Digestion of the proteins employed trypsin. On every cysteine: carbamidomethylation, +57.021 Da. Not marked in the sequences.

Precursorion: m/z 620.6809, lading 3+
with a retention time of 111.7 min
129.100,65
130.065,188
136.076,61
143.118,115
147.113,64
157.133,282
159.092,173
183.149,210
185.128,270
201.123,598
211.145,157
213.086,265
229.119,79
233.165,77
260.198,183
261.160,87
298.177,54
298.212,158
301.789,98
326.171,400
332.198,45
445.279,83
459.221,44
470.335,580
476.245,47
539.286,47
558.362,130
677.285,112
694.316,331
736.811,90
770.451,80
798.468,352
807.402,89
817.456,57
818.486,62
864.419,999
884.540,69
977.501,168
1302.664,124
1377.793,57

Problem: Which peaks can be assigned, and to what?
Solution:
  864.419 y7
  201.123 int. DI-CO
  326.171 int. LPD
  694.316 y5
  157.133 a2
  185.128 b2
  213.086 int. PD
  183.149 int. LP-CO
  159.092 immonium W
  977.501 y8
  298.212 b3
  211.145 int. LP
  558.362 b5
  1302.664 y11
  677.285 y5-NH3
  807.402 y6
  261.160 int. LF
  445.279 b4
  770.451 b7
  229.119 int. DI
  233.165 int. LF-CO
  129.100 y1-H2O
  147.113 y1
  476.245 y4
  459.221 y4-NH3

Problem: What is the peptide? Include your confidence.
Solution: ALLFLPDIIGIW[Dioxidation]QNSK
How sure: good

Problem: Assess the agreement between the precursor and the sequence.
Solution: By calculation the m/z is 620.6804, which means an error of +0.9 ppm.

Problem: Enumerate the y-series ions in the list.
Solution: y1, y4, y5, y6, y7, y8 and y11.

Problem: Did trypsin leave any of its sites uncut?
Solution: Zero missed sites.

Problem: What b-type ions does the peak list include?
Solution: b2, b3, b4, b5 and b7.